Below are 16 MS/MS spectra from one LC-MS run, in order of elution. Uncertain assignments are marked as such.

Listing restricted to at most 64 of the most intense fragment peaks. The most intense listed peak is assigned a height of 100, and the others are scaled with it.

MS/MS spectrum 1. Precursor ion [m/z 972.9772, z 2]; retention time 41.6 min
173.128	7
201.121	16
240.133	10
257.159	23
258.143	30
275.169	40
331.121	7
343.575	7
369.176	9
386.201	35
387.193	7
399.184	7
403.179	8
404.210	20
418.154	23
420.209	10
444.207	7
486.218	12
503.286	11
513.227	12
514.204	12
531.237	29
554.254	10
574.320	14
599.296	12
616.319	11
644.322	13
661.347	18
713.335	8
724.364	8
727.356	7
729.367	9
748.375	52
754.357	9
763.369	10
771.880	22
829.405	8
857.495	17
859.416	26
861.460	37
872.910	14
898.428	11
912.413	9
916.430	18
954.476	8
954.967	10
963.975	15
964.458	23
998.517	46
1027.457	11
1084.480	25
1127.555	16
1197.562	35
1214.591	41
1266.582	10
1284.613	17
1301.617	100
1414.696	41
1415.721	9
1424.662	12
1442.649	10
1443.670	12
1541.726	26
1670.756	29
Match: ISSDQLSSEHLSSAVEQK (very high)
Monoisotopic mass: 1943.9436 Da | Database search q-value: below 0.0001 | Neutral mass: 1943.940 Da
Annotation:
173.128	7	a(2)
201.121	16	b(2)
240.133	10	?
257.159	23	y(2)-H2O
258.143	30	y(2)-NH3
275.169	40	y(2)
331.121	7	SDQ internal
343.575	7	?
369.176	9	?
386.201	35	y(3)-H2O
387.193	7	?
399.184	7	?
403.179	8	b(4)
404.210	20	y(3)
418.154	23	SSDQ internal
420.209	10	?
444.207	7	SDQL internal
486.218	12	?
503.286	11	y(4)
513.227	12	b(5)-H2O
514.204	12	b(5)-NH3
531.237	29	b(5)
554.254	10	?
574.320	14	y(5)
599.296	12	b(11)++
616.319	11	?
644.322	13	b(6)
661.347	18	y(6)
713.335	8	b(7)-H2O
724.364	8	?
727.356	7	?
729.367	9	?
748.375	52	y(7)
754.357	9	?
763.369	10	y(14)-NH3++
771.880	22	y(14)++
829.405	8	y(15)++
857.495	17	?
859.416	26	?
861.460	37	y(8)
872.910	14	y(16)++
898.428	11	?
912.413	9	?
916.430	18	y(17)++
954.476	8	?
954.967	10	?
963.975	15	precursor-H2O++
964.458	23	precursor-NH3++
998.517	46	y(9)
1027.457	11	?
1084.480	25	b(10)
1127.555	16	y(10)
1197.562	35	b(11)
1214.591	41	y(11)
1266.582	10	b(12)-H2O
1284.613	17	b(12)
1301.617	100	y(12)
1414.696	41	y(13)
1415.721	9	?
1424.662	12	b(14)-H2O
1442.649	10	b(14)
1443.670	12	?
1541.726	26	b(15)
1670.756	29	b(16)

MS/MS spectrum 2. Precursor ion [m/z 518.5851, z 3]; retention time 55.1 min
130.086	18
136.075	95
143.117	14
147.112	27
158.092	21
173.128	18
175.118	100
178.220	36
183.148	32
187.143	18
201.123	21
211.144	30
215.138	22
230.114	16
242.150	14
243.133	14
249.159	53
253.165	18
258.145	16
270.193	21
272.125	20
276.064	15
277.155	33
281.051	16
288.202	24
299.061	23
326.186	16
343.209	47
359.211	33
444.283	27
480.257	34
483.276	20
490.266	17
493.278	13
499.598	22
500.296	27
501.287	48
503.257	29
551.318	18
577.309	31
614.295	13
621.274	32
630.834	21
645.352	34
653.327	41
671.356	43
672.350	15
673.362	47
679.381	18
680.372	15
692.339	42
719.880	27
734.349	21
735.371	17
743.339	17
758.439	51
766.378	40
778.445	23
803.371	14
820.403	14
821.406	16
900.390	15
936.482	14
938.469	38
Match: KMVDM(ox)LQDSFPAR (high); else KM(ox)VDMLQDSFPAR (very low)
Same sequence; the site is what is uncertain.
Monoisotopic mass: 1552.7378 Da | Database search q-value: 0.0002 | Neutral mass: 1552.733 Da
Annotation for the leading candidate:
130.086	18	?
136.075	95	?
143.117	14	?
147.112	27	?
158.092	21	y(1)-NH3
173.128	18	?
175.118	100	y(1)
178.220	36	?
183.148	32	?
187.143	18	?
201.123	21	?
211.144	30	?
215.138	22	?
230.114	16	?
242.150	14	?
243.133	14	?
249.159	53	?
253.165	18	?
258.145	16	?
270.193	21	?
272.125	20	?
276.064	15	?
277.155	33	?
281.051	16	?
288.202	24	?
299.061	23	?
326.186	16	y(3)-NH3
343.209	47	y(3)
359.211	33	b(3)
444.283	27	?
480.257	34	?
483.276	20	?
490.266	17	?
493.278	13	?
499.598	22	?
500.296	27	?
501.287	48	?
503.257	29	?
551.318	18	?
577.309	31	y(5)
614.295	13	?
621.274	32	b(5)
630.834	21	?
645.352	34	?
653.327	41	?
671.356	43	?
672.350	15	?
673.362	47	?
679.381	18	?
680.372	15	?
692.339	42	y(6)
719.880	27	?
734.349	21	b(6)
735.371	17	?
743.339	17	?
758.439	51	?
766.378	40	?
778.445	23	?
803.371	14	y(7)-NH3
820.403	14	y(7)
821.406	16	?
900.390	15	?
936.482	14	?
938.469	38	?
Likely also present: SGIVQYLQK [z=2] - y(1) 147.112, b(3) 258.145, y(4) 551.318, y(5) 679.381, y(6) 778.445

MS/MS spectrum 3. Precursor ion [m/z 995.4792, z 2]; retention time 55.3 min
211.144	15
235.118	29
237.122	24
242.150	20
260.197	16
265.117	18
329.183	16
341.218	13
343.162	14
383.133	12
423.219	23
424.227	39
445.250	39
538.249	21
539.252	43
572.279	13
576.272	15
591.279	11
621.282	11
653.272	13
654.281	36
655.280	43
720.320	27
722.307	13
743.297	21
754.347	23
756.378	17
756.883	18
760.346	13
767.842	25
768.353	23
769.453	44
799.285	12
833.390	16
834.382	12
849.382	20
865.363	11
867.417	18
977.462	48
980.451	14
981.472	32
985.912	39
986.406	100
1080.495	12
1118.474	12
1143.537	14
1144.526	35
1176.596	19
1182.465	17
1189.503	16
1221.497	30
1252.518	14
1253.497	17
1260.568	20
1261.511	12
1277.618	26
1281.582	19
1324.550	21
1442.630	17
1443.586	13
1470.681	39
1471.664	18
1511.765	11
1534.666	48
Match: TYVDPHTYEDPNQAVLK (high)
Monoisotopic mass: 1988.9480 Da | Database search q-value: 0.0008 | Neutral mass: 1988.944 Da
Annotation:
211.144	15	?
235.118	29	?
237.122	24	a(2)
242.150	20	?
260.197	16	y(2)
265.117	18	b(2)
329.183	16	?
341.218	13	?
343.162	14	?
383.133	12	?
423.219	23	?
424.227	39	?
445.250	39	?
538.249	21	?
539.252	43	?
572.279	13	?
576.272	15	b(5)
591.279	11	?
621.282	11	?
653.272	13	?
654.281	36	?
655.280	43	?
720.320	27	?
722.307	13	?
743.297	21	?
754.347	23	?
756.378	17	y(13)++
756.883	18	y(13)++ isotope
760.346	13	?
767.842	25	?
768.353	23	?
769.453	44	y(7)
799.285	12	?
833.390	16	?
834.382	12	?
849.382	20	?
865.363	11	?
867.417	18	?
977.462	48	?
980.451	14	?
981.472	32	?
985.912	39	?
986.406	100	?
1080.495	12	?
1118.474	12	?
1143.537	14	?
1144.526	35	?
1176.596	19	y(10)
1182.465	17	?
1189.503	16	?
1221.497	30	b(10)
1252.518	14	?
1253.497	17	?
1260.568	20	?
1261.511	12	?
1277.618	26	y(11)
1281.582	19	?
1324.550	21	?
1442.630	17	?
1443.586	13	?
1470.681	39	?
1471.664	18	?
1511.765	11	y(13)
1534.666	48	?

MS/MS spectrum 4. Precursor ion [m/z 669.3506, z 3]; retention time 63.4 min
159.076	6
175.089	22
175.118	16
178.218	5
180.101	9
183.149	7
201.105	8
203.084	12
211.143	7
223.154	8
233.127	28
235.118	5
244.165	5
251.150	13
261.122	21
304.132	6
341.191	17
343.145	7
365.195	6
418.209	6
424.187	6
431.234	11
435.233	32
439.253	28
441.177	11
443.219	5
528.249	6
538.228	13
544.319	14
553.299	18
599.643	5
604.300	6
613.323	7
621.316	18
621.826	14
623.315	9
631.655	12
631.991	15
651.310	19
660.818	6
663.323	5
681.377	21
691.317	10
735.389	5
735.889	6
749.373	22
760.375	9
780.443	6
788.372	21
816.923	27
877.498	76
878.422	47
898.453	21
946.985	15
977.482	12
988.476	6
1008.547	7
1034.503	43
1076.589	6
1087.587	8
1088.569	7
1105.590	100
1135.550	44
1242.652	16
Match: IPYYNIHPMPVHLQQR (very high)
Monoisotopic mass: 2005.0356 Da | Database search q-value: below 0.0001 | Neutral mass: 2005.030 Da
Annotation:
159.076	6	?
175.089	22	?
175.118	16	y(1)
178.218	5	?
180.101	9	?
183.149	7	a(2)
201.105	8	?
203.084	12	?
211.143	7	b(2)
223.154	8	IH-CO internal
233.127	28	PY-CO internal
235.118	5	HP internal
244.165	5	?
251.150	13	IH internal
261.122	21	PY internal
304.132	6	?
341.191	17	y(5)++
343.145	7	?
365.195	6	?
418.209	6	?
424.187	6	PYY internal
431.234	11	y(3)
435.233	32	?
439.253	28	y(7)++
441.177	11	YYN internal
443.219	5	?
528.249	6	?
538.228	13	PYYN internal
544.319	14	y(4)
553.299	18	y(9)++
599.643	5	?
604.300	6	?
613.323	7	y(10)-NH3++
621.316	18	?
621.826	14	y(10)++
623.315	9	a(5)
631.655	12	y(15)+++
631.991	15	y(15)+++ isotope
651.310	19	b(5)
660.818	6	?
663.323	5	?
681.377	21	y(5)
691.317	10	?
735.389	5	y(12)++
735.889	6	y(12)++ isotope
749.373	22	?
760.375	9	?
780.443	6	y(6)
788.372	21	PYYNIH internal
816.923	27	y(13)++
877.498	76	y(7)
878.422	47	?
898.453	21	y(14)++
946.985	15	y(15)++
977.482	12	?
988.476	6	?
1008.547	7	y(8)
1034.503	43	?
1076.589	6	?
1087.587	8	?
1088.569	7	y(9)-NH3
1105.590	100	y(9)
1135.550	44	?
1242.652	16	y(10)
Likely also present: AMTGVEQWPYR [z=2] - b(2) 203.084, b(3) 304.132, y(3) 435.233, y(4) 621.316, y(5) 749.373, y(7) 977.482, y(8) 1034.503, y(9) 1135.550

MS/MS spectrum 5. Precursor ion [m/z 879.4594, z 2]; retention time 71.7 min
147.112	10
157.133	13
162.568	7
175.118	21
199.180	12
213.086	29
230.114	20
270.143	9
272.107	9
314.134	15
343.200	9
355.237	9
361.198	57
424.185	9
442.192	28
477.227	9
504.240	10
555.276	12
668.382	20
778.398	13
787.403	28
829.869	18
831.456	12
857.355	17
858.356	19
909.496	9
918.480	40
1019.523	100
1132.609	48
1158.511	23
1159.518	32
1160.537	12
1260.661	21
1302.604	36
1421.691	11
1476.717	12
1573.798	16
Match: ALPDTQITSYAATLHR (very high)
Monoisotopic mass: 1756.9108 Da | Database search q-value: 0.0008 | Neutral mass: 1756.904 Da
Annotation:
147.112	10	?
157.133	13	a(2)
162.568	7	?
175.118	21	y(1)
199.180	12	?
213.086	29	PD internal
230.114	20	TQ internal
270.143	9	?
272.107	9	?
314.134	15	PDT internal
343.200	9	TQI internal
355.237	9	?
361.198	57	?
424.185	9	?
442.192	28	PDTQ internal
477.227	9	?
504.240	10	?
555.276	12	PDTQI internal
668.382	20	y(6)
778.398	13	y(14)-H2O++
787.403	28	y(14)++
829.869	18	?
831.456	12	y(7)
857.355	17	?
858.356	19	?
909.496	9	?
918.480	40	y(8)
1019.523	100	y(9)
1132.609	48	y(10)
1158.511	23	?
1159.518	32	?
1160.537	12	?
1260.661	21	y(11)
1302.604	36	?
1421.691	11	?
1476.717	12	y(13)
1573.798	16	y(14)

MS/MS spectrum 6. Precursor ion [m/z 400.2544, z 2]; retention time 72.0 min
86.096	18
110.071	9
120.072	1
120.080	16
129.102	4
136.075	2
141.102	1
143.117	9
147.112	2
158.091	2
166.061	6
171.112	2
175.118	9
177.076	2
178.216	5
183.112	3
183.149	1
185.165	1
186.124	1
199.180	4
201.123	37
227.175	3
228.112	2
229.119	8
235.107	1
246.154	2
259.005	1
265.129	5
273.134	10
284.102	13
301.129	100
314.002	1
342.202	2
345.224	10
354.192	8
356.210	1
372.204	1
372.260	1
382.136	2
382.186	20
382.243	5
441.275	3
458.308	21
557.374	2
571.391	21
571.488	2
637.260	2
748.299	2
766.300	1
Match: DLLLVAR (very high)
Monoisotopic mass: 798.4963 Da | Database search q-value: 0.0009 | Neutral mass: 798.494 Da
Annotation:
86.096	18	immonium L/I
110.071	9	?
120.072	1	?
120.080	16	?
129.102	4	?
136.075	2	?
141.102	1	?
143.117	9	?
147.112	2	?
158.091	2	y(1)-NH3
166.061	6	?
171.112	2	?
175.118	9	y(1)
177.076	2	?
178.216	5	?
183.112	3	?
183.149	1	?
185.165	1	?
186.124	1	?
199.180	4	?
201.123	37	a(2)
227.175	3	?
228.112	2	?
229.119	8	b(2)
235.107	1	?
246.154	2	y(2)
259.005	1	?
265.129	5	?
273.134	10	?
284.102	13	?
301.129	100	?
314.002	1	?
342.202	2	b(3)
345.224	10	y(3)
354.192	8	?
356.210	1	?
372.204	1	?
372.260	1	?
382.136	2	?
382.186	20	?
382.243	5	?
441.275	3	?
458.308	21	y(4)
557.374	2	?
571.391	21	y(5)
571.488	2	?
637.260	2	?
748.299	2	?
766.300	1	?

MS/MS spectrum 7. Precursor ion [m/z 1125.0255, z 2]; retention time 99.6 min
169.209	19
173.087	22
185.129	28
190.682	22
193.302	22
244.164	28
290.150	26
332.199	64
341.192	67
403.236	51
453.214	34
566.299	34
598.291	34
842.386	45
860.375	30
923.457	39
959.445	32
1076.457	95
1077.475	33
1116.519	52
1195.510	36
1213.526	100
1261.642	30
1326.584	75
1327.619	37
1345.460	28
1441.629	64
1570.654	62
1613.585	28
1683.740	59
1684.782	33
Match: LAFAYLEDLHSEFDEQHGK (very high)
Monoisotopic mass: 2248.0437 Da | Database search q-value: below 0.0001 | Neutral mass: 2248.036 Da
Annotation:
169.209	19	?
173.087	22	?
185.129	28	b(2)
190.682	22	?
193.302	22	?
244.164	28	?
290.150	26	AFA internal
332.199	64	b(3)
341.192	67	y(3)
403.236	51	b(4)
453.214	34	AFAY internal
566.299	34	b(5)
598.291	34	y(5)
842.386	45	y(14)++
860.375	30	y(7)
923.457	39	b(8)
959.445	32	y(16)++
1076.457	95	y(9)
1077.475	33	?
1116.519	52	precursor-NH3++
1195.510	36	y(10)-H2O
1213.526	100	y(10)
1261.642	30	?
1326.584	75	y(11)
1327.619	37	?
1345.460	28	?
1441.629	64	y(12)
1570.654	62	y(13)
1613.585	28	?
1683.740	59	y(14)
1684.782	33	?

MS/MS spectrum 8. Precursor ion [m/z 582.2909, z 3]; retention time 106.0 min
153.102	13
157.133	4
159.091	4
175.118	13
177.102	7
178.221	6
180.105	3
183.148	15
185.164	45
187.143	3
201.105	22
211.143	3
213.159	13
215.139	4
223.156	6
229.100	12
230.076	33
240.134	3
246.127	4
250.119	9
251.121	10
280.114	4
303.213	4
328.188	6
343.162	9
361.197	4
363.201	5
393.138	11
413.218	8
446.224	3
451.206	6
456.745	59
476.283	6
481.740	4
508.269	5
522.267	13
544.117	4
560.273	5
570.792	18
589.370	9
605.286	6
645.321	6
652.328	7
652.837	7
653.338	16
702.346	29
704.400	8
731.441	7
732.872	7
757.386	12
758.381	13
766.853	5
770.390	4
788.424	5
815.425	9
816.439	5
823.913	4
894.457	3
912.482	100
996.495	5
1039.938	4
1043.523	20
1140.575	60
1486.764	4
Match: VLDNYPMPIGHFWR (very high)
Monoisotopic mass: 1743.8555 Da | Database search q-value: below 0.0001 | Neutral mass: 1743.851 Da
Annotation:
153.102	13	?
157.133	4	?
159.091	4	immonium W
175.118	13	y(1)
177.102	7	?
178.221	6	?
180.105	3	?
183.148	15	PI-CO internal
185.164	45	a(2)
187.143	3	?
201.105	22	PM-CO internal
211.143	3	PI internal
213.159	13	b(2)
215.139	4	?
223.156	6	?
229.100	12	PM internal
230.076	33	DN internal
240.134	3	?
246.127	4	y(3)-NH3++
250.119	9	?
251.121	10	?
280.114	4	?
303.213	4	?
328.188	6	b(3)
343.162	9	y(5)-NH3++
361.197	4	y(2)
363.201	5	?
393.138	11	DNY internal
413.218	8	?
446.224	3	?
451.206	6	?
456.745	59	y(7)++
476.283	6	?
481.740	4	?
508.269	5	y(3)
522.267	13	y(8)++
544.117	4	?
560.273	5	?
570.792	18	y(9)++
589.370	9	?
605.286	6	b(5)
645.321	6	y(4)
652.328	7	y(10)++
652.837	7	?
653.338	16	?
702.346	29	b(6)
704.400	8	?
731.441	7	?
732.872	7	?
757.386	12	?
758.381	13	?
766.853	5	y(12)++
770.390	4	?
788.424	5	?
815.425	9	y(6)
816.439	5	?
823.913	4	?
894.457	3	?
912.482	100	y(7)
996.495	5	?
1039.938	4	?
1043.523	20	b(9)
1140.575	60	y(9)
1486.764	4	?

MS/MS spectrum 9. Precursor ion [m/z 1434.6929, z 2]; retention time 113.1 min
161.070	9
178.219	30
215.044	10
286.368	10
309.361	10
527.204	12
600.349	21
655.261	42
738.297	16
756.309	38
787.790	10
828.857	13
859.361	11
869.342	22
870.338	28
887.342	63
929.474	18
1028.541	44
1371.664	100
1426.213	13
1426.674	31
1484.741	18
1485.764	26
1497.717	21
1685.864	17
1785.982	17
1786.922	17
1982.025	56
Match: C(cam)QTHQTMPVTSILPMDVSQNPLASGR (high)
Monoisotopic mass: 2867.3728 Da | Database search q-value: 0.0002 | Neutral mass: 2867.371 Da
Annotation:
161.070	9	?
178.219	30	?
215.044	10	?
286.368	10	?
309.361	10	?
527.204	12	b(4)
600.349	21	y(6)
655.261	42	b(5)
738.297	16	b(6)-H2O
756.309	38	b(6)
787.790	10	?
828.857	13	?
859.361	11	?
869.342	22	b(7)-H2O
870.338	28	b(7)-NH3
887.342	63	b(7)
929.474	18	y(9)
1028.541	44	y(10)
1371.664	100	y(13)
1426.213	13	?
1426.674	31	?
1484.741	18	y(14)
1485.764	26	?
1497.717	21	b(13)
1685.864	17	?
1785.982	17	?
1786.922	17	?
1982.025	56	y(19)

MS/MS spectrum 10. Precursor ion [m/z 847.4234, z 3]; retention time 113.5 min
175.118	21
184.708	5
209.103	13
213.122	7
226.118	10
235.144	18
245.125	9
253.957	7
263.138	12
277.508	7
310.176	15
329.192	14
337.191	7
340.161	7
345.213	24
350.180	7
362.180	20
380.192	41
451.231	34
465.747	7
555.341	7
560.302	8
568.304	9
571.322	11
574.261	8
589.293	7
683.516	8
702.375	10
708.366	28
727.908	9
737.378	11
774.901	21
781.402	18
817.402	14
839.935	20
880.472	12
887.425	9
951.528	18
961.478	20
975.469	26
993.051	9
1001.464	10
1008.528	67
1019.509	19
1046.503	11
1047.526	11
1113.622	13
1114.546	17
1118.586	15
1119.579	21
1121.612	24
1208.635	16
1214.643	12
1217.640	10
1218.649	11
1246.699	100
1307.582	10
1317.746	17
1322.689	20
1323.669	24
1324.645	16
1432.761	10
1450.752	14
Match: SLQEHLPDVVVYNAGTDILEGDR (high)
Monoisotopic mass: 2539.2554 Da | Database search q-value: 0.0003 | Neutral mass: 2539.248 Da
Annotation:
175.118	21	y(1)
184.708	5	?
209.103	13	?
213.122	7	?
226.118	10	?
235.144	18	?
245.125	9	?
253.957	7	?
263.138	12	?
277.508	7	?
310.176	15	?
329.192	14	?
337.191	7	?
340.161	7	?
345.213	24	?
350.180	7	?
362.180	20	?
380.192	41	?
451.231	34	?
465.747	7	?
555.341	7	?
560.302	8	?
568.304	9	?
571.322	11	?
574.261	8	?
589.293	7	y(5)
683.516	8	?
702.375	10	y(6)
708.366	28	b(6)
727.908	9	?
737.378	11	?
774.901	21	?
781.402	18	?
817.402	14	y(7)
839.935	20	?
880.472	12	?
887.425	9	?
951.528	18	?
961.478	20	?
975.469	26	y(9)
993.051	9	?
1001.464	10	?
1008.528	67	?
1019.509	19	b(9)
1046.503	11	y(10)
1047.526	11	?
1113.622	13	?
1114.546	17	?
1118.586	15	b(10)
1119.579	21	?
1121.612	24	?
1208.635	16	?
1214.643	12	?
1217.640	10	b(11)
1218.649	11	b(11) isotope
1246.699	100	?
1307.582	10	?
1317.746	17	?
1322.689	20	?
1323.669	24	?
1324.645	16	?
1432.761	10	?
1450.752	14	?

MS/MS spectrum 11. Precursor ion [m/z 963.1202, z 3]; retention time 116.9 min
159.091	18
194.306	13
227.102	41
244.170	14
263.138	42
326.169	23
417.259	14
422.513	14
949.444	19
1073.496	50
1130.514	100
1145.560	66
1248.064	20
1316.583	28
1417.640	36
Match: GGPAEVVHDSPVPEVTWGPEDEELWR (low)
Neutral mass: 2886.339 Da
Annotation:
159.091	18	immonium W
194.306	13	?
227.102	41	PE internal
244.170	14	?
263.138	42	?
326.169	23	VPE internal
417.259	14	?
422.513	14	?
949.444	19	b(10)
1073.496	50	y(8)
1130.514	100	y(9)
1145.560	66	b(12)
1248.064	20	?
1316.583	28	y(10)
1417.640	36	y(11)

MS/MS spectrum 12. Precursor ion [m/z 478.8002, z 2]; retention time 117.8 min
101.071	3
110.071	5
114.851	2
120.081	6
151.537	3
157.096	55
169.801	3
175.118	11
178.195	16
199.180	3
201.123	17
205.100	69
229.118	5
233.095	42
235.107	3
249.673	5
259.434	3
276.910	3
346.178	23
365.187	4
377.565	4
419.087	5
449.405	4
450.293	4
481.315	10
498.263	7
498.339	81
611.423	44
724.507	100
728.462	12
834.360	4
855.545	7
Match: TMLLPLLR (very high)
Monoisotopic mass: 955.5889 Da | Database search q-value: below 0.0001 | Neutral mass: 955.586 Da
Annotation:
101.071	3	?
110.071	5	?
114.851	2	?
120.081	6	?
151.537	3	?
157.096	55	?
169.801	3	?
175.118	11	y(1)
178.195	16	?
199.180	3	?
201.123	17	?
205.100	69	a(2)
229.118	5	?
233.095	42	b(2)
235.107	3	?
249.673	5	y(4)++
259.434	3	?
276.910	3	?
346.178	23	b(3)
365.187	4	?
377.565	4	?
419.087	5	?
449.405	4	?
450.293	4	?
481.315	10	y(4)-NH3
498.263	7	?
498.339	81	y(4)
611.423	44	y(5)
724.507	100	y(6)
728.462	12	?
834.360	4	?
855.545	7	y(7)

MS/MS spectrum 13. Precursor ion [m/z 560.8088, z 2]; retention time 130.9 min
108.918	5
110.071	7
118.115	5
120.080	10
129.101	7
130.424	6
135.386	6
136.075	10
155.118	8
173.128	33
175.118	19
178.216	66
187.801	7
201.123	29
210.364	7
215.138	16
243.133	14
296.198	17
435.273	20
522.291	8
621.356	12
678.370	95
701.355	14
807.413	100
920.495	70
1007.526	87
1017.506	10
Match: LSLEGWFLR (very high)
Monoisotopic mass: 1119.6077 Da | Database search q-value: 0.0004 | Neutral mass: 1119.603 Da
Annotation:
108.918	5	?
110.071	7	?
118.115	5	?
120.080	10	immonium F
129.101	7	?
130.424	6	?
135.386	6	?
136.075	10	?
155.118	8	?
173.128	33	a(2)
175.118	19	y(1)
178.216	66	?
187.801	7	?
201.123	29	b(2)
210.364	7	?
215.138	16	LE-CO internal
243.133	14	LE internal
296.198	17	b(3)-H2O
435.273	20	y(3)
522.291	8	?
621.356	12	?
678.370	95	y(5)
701.355	14	?
807.413	100	y(6)
920.495	70	y(7)
1007.526	87	y(8)
1017.506	10	?

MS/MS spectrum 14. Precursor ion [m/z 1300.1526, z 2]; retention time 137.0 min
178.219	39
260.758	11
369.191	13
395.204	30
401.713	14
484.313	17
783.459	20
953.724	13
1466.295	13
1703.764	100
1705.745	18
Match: VLLSAIEGIPGSDYVNANYIDGYR (low)
Neutral mass: 2598.291 Da
Annotation:
178.219	39	?
260.758	11	?
369.191	13	?
395.204	30	y(3)
401.713	14	?
484.313	17	b(5)
783.459	20	b(8)
953.724	13	?
1466.295	13	?
1703.764	100	y(15)
1705.745	18	?

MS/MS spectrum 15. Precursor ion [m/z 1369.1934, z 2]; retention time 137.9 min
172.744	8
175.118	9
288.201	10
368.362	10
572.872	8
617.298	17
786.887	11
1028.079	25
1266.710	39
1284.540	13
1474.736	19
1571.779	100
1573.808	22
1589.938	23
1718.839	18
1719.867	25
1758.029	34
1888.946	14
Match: TTTMSILTGLFPPTSGSATIYGHDIR (low)
Neutral mass: 2736.372 Da
Annotation:
172.744	8	?
175.118	9	y(1)
288.201	10	y(2)
368.362	10	?
572.872	8	?
617.298	17	b(6)-H2O
786.887	11	?
1028.079	25	?
1266.710	39	?
1284.540	13	?
1474.736	19	y(14)
1571.779	100	y(15)
1573.808	22	?
1589.938	23	?
1718.839	18	y(16)
1719.867	25	?
1758.029	34	?
1888.946	14	y(18)

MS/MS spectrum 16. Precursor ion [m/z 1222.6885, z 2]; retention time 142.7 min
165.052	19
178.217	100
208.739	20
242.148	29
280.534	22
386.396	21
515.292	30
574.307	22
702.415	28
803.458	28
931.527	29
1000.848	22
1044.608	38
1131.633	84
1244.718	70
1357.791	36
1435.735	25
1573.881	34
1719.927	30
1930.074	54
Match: SVLQSPLFSQILSLQTSVQQLK (high)
Monoisotopic mass: 2443.3686 Da | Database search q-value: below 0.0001 | Neutral mass: 2443.362 Da
Annotation:
165.052	19	?
178.217	100	?
208.739	20	?
242.148	29	LQ internal
280.534	22	?
386.396	21	?
515.292	30	b(5)
574.307	22	?
702.415	28	y(6)
803.458	28	y(7)
931.527	29	y(8)
1000.848	22	?
1044.608	38	y(9)
1131.633	84	y(10)
1244.718	70	y(11)
1357.791	36	y(12)
1435.735	25	?
1573.881	34	?
1719.927	30	?
1930.074	54	y(17)

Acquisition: The sample derives from Homo sapiens. Sample conditions: material: retinal pigment epithelium, organelle-enriched fraction; clinical group: no AMD (Minnesota Grading System stage 1). Proteins were cut into peptides with trypsin. Instrument = Orbitrap Fusion Lumos.